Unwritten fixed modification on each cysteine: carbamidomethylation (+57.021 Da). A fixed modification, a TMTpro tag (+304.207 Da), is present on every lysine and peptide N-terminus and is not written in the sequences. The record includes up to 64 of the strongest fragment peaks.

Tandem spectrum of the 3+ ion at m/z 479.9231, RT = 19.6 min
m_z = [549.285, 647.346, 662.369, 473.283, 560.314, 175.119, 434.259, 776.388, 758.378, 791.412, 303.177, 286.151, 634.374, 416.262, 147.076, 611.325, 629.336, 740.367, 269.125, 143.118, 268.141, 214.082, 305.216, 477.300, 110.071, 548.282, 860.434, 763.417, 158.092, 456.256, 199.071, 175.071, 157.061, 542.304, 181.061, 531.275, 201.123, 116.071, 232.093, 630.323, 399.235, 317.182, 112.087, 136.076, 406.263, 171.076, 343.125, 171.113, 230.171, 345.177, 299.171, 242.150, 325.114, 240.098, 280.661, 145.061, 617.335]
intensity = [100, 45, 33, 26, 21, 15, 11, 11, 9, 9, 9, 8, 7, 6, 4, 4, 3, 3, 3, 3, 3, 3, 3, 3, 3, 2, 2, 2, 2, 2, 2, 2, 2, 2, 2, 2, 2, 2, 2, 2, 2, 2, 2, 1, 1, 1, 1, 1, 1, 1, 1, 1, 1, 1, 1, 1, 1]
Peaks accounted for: 112.09 = imm R-NH3, 143.12 = internal GL-CO, 145.06 = internal SG, 147.08 = internal SS-CO, 157.06 = internal SS-H2O, 158.09 = y1-NH3, 171.11 = internal GL, 175.07 = internal SS, 175.12 = y1, 214.08 = internal SSG-H2O, 232.09 = internal SSG, 242.15 = internal LQ, 280.66 = y5^2+, 286.15 = y2-NH3, 299.17 = internal GLQ, 303.18 = y2, 305.22 = tag ion, 345.18 = internal SSGL, 399.24 = y3-NH3, 406.26 = a1, 416.26 = y3, 434.26 = b1, 456.26 = y4-NH3, 473.28 = y4, 531.28 = b2-H2O, 542.30 = y5-H2O, 549.29 = b2, 560.31 = y5, 629.34 = y6-H2O, 630.32 = y6-NH3, 634.37 = a3, 647.35 = y6, 662.37 = b3, 758.38 = y7-H2O, 763.42 = a4, 776.39 = y7, 791.41 = b4, 860.43 = b5-H2O
First choice: EDLESSGLQR
ID confidence: 99%
Modified residues: only the fixed ones
Calculated monoisotopic mass: 1436.7432 Da
Precursor error: +3.0 ppm
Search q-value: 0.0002
Organism: Homo sapiens
Observed mass: 1436.747 Da

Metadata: Derived from Homo sapiens. Conditions of this sample: material: cells. The protease used was trypsin. Precursor fragmentation: HCD.